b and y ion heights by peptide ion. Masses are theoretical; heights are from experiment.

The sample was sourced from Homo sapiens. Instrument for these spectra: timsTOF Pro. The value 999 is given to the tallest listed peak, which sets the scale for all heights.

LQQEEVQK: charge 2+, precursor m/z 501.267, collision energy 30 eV
242.150 Th / 187 <b2> | 275.171 Th / 525 <y2> | 370.208 Th / 271 <b3> | 374.240 Th / 212 <y3> | 499.251 Th / 237 <b4> | 503.282 Th / 320 <y4> | 628.294 Th / 189 <b5> | 632.325 Th / 571 <y5> | 727.362 Th / 174 <b6> | 760.384 Th / 999 <y6>
855.421 Th / 266 <b7> | 888.442 Th / 194 <y7>

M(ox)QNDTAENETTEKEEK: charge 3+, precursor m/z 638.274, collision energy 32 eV
533.293 Th / 558 <y4> | 554.262 Th / 208 <y9^2+> | 606.219 Th / 799 <b5> | 618.783 Th / 733 <y10^2+> | 662.336 Th / 408 <y5> | 677.256 Th / 500 <b6> | 704.826 Th / 999 <y12^2+> | 763.383 Th / 541 <y6> | 864.431 Th / 924 <y7> | 993.474 Th / 275 <y8>
1107.516 Th / 483 <y9> | 1307.596 Th / 682 <y11>

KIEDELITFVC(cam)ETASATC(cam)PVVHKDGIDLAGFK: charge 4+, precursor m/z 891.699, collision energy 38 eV
351.203 Th / 446 <y3> | 371.229 Th / 559 <b3> | 422.240 Th / 71 <y4> | 471.761 Th / 808 <b8^2+> | 535.324 Th / 404 <y5> | 594.829 Th / 900 <b10^2+> | 615.298 Th / 815 <b5> | 728.383 Th / 269 <b6> | 828.432 Th / 694 <y15^2+> | 841.467 Th / 517 <b7>
878.956 Th / 999 <y16^2+> | 914.475 Th / 71 <y17^2+> | 935.483 Th / 411 <y9> | 942.514 Th / 347 <b8> | 954.967 Th / 574 <b17^2+> | 957.991 Th / 404 <y18^2+> | 993.509 Th / 900 <y19^2+> | 1044.033 Th / 730 <y20^2+> | 1063.578 Th / 602 <y10> | 1089.583 Th / 347 <b9>
1108.554 Th / 858 <y21^2+> | 1188.570 Th / 510 <y22^2+> | 1188.651 Th / 609 <b10> | 1200.637 Th / 354 <y11>

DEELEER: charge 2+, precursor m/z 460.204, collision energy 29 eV
245.077 Th / 495 <b2> | 304.162 Th / 534 <y2> | 374.119 Th / 434 <b3> | 433.204 Th / 890 <y3> | 546.288 Th / 999 <y4> | 675.331 Th / 899 <y5> | 804.373 Th / 139 <y6>

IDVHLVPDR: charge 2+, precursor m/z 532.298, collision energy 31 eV
229.118 Th / 202 <b2> | 387.199 Th / 214 <y3> | 465.246 Th / 128 <b4> | 486.267 Th / 420 <y4> | 578.330 Th / 240 <b5> | 599.351 Th / 999 <y5> | 677.398 Th / 162 <b6> | 736.410 Th / 111 <y6> | 835.478 Th / 261 <y7> | 889.478 Th / 111 <b8>
950.505 Th / 128 <y8>